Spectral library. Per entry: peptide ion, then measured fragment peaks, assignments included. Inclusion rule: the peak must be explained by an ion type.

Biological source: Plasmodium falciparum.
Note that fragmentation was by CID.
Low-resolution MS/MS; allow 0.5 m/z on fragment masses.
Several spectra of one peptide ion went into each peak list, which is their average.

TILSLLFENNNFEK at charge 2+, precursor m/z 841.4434
[
<258.20, 11> y(2)-18
<397.31, 13> b(4)-18
<423.27, 44> y(3)
<537.34, 28> y(4)
<623.42, 24> b(6)-18
<624.50, 9> b(6)-18+i
<641.56, 33> b(6)
<651.33, 13> y(5)
<734.44, 20> y(12)(2+)
<760.56, 10> a(7)
<765.27, 60> y(6)
<766.36, 19> y(6)+i
<894.44, 88> y(7)
<895.46, 11> y(7)+i
<917.53, 33> b(8)
<1031.55, 7> b(9)
<1041.37, 100> y(8)
<1042.44, 24> y(8)+i
<1137.53, 11> y(9)-17
<1154.55, 68> y(9)
<1155.64, 24> y(9)+i
<1259.56, 8> b(11)
<1267.77, 7> y(10)
<1354.67, 12> y(11)
]
Confidence in the match: 0.99

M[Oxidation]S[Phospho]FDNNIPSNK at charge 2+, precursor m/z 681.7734
[
<427.28, 10> y(4)-18
<445.24, 100> y(4)
<446.22, 15> y(4)+i
<672.67, 12> p-18(2+)
<786.38, 9> y(7)
<787.48, 1> y(7)+i
<820.28, 43> b(7)-98
<821.31, 15> b(7)-98+i
<901.25, 19> b(7)-17
<902.29, 6> b(7)-17+i
<918.27, 31> b(7)
<919.29, 10> b(7)+i
]
Confidence in the match: 0.99

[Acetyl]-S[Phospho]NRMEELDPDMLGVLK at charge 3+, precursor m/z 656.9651
[
<416.43, 5> y(4)
<436.90, 70> y(8)(2+)
<494.29, 15> y(9)(2+)
<500.31, 100> b(8)-98(2+)
<624.49, 88> p-98(3+)
<720.84, 8> b(11)(2+)
<740.31, 7> b(5)
<777.60, 10> b(12)(2+)
<855.67, 19> b(14)(2+)
<869.34, 30> b(6)
<870.35, 6> b(6)+i
<872.57, 89> y(8)
<873.60, 17> y(8)+i
<982.44, 7> b(7)
<987.57, 19> y(9)
<999.48, 15> b(8)-98
<1097.43, 32> b(8)
]
Confidence in the match: 0.99